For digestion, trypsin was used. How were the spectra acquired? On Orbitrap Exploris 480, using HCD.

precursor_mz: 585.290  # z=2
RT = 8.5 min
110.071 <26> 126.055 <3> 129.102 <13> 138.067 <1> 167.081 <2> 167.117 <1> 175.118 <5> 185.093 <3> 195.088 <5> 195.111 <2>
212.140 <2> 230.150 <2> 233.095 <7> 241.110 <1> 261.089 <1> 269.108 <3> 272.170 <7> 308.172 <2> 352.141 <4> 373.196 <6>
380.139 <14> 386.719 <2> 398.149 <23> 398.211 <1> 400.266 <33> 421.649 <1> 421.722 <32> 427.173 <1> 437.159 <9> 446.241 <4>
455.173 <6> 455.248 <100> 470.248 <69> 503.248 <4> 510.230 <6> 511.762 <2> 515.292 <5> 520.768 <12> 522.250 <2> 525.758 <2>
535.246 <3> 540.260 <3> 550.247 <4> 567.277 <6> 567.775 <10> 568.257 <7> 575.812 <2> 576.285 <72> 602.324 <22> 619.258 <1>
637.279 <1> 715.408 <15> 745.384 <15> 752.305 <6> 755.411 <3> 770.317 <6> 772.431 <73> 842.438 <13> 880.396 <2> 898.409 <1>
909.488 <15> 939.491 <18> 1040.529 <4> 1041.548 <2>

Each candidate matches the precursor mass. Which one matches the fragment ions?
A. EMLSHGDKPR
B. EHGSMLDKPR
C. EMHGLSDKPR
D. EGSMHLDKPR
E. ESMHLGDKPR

The peptide is EMHGLSDKPR (C).

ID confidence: secure
Peak assignments:
- 455.25: y8^2
- 772.43: y7
- 576.29: parent-H2O^2
- 400.27: y3
- 110.07: imm. H
- 398.15: b3
- 602.32: y5
- 909.49: y8
- 715.41: y6
- 380.14: b3-H2O
- 520.77: y9^2
- 437.16: b4-H2O
- 272.17: y2
- 233.10: a2
- 568.26: b5
- 752.31: b7-H2O
- 770.32: b7
- 455.17: b4
- 195.09: int. HG
- 175.12: y1
- 515.29: y4
- 446.24: y8-H2O^2
- 550.25: b5-H2O
- 1040.53: y9
- 269.11: int. MH
- 540.26: a5
- 386.72: y7^2
- 880.40: b8-H2O
- 511.76: y9-H2O^2
- 308.17: int. HGL
- 427.17: a4
- 898.41: b8
- 637.28: b6-H2O
- 241.11: int. MH-CO
- 261.09: b2
Looks chimeric with: KTPPPISSGER [z=2] - b2 230.15, y5 535.25, y7 745.38, y8 842.44, y9 939.49